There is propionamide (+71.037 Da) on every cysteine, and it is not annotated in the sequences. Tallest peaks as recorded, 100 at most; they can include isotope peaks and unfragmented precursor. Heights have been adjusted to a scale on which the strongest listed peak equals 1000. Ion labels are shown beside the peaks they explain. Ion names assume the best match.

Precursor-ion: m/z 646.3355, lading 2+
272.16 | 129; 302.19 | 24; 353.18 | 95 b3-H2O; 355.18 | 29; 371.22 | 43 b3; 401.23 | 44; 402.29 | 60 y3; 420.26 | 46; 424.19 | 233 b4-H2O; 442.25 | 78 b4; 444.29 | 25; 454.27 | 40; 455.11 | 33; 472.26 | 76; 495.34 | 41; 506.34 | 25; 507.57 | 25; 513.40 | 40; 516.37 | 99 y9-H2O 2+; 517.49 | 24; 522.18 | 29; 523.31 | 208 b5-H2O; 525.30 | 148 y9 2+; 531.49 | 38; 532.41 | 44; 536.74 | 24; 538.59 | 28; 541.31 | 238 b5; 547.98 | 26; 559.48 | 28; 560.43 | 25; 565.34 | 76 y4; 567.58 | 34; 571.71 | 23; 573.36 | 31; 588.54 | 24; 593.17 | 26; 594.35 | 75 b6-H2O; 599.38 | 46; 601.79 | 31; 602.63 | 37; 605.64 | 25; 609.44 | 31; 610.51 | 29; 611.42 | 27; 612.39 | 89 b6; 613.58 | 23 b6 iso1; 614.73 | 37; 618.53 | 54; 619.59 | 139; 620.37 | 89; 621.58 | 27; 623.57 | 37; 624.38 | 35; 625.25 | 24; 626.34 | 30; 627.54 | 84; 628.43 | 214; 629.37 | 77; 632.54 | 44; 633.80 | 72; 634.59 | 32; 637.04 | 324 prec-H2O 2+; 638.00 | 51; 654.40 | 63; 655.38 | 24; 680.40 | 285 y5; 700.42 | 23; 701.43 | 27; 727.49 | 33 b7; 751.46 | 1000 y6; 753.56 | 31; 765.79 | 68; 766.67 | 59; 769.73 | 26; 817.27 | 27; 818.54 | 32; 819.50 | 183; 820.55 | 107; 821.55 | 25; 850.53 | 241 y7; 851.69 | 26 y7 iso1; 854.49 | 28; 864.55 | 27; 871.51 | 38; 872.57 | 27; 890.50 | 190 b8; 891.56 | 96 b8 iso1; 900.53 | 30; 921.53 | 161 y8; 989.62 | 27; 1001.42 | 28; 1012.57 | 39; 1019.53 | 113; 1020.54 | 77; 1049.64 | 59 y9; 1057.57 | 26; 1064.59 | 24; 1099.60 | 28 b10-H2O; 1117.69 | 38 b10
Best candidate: EIQAVADYNIR
Conf.: very strong
Also possible: none close
Chemical formula: C56H90N16O19
Precursor error: -0.3 ppm
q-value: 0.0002
Neutral mass: 1290.656 Da

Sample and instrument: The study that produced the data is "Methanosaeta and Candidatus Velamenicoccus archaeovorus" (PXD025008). Sample details: run type: fraction series; organism: Methanosaeta and Candidatus Velamenicoccus archaeovorus (enrichment culture); material: cells; medium: methanogenic medium with limonene as carbon source; extract: 10 000 S pellet (10kS cells); fraction: gel slice 02. Enzyme used for proteolysis: trypsin. Setup: LTQ Orbitrap Velos, CID. Fragments were measured at unit resolution, so match them within 0.5 m/z.